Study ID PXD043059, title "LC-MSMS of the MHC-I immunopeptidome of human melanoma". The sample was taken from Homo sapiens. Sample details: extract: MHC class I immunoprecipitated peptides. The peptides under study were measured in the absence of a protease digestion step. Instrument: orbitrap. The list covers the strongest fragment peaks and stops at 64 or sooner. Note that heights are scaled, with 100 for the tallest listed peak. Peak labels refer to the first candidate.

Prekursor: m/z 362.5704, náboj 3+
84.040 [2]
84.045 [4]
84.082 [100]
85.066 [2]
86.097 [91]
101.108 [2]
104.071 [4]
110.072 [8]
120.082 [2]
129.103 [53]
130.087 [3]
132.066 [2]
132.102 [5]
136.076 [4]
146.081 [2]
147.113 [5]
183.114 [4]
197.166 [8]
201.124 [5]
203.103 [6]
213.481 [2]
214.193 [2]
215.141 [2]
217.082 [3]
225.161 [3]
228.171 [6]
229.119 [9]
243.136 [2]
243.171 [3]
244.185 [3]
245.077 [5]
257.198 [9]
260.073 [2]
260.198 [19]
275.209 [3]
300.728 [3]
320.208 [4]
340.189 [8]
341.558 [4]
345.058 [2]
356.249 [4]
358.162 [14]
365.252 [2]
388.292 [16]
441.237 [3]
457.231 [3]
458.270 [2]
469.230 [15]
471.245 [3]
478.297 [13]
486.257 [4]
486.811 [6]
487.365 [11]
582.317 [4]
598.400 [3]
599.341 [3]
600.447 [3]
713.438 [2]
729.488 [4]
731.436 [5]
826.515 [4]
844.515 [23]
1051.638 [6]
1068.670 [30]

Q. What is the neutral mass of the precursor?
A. Taking the proton mass 1.00728 off the m/z and then multiplying by 3 gives 1084.689 Da.

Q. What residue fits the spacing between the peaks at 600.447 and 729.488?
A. gap=129.041; residue=glutamate (E); residue mass=129.043

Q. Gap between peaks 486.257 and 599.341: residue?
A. Spacing 113.084 -> leucine or isoleucine (L/I), residue mass 113.084.

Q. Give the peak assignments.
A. 84.045 imm(E-H2O), 84.082 imm(K-NH3), 86.097 imm(L/I), 101.108 a1, 132.102 y1, 214.193 a2, 225.161 b2-NH3, 243.171 y2-NH3, 244.185 y4^2, 260.198 y2, 300.728 y5^2, 340.189 b3-NH3, 358.162 internal-LDE, 365.252 y6^2, 388.292 y3, 457.231 internal-DELV, 469.230 b4-NH3, 471.245 internal-LDEL, 486.257 b4, 487.365 y4, 582.317 b5-NH3, 599.341 b5, 600.447 y5, 729.488 y6, 826.515 b7, 844.515 y7

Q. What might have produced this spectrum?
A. KLDELVKKI
Confidence: 99%
Also possible: none

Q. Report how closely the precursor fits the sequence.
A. Calculated m/z 362.5691 implies an error of +3.5 ppm.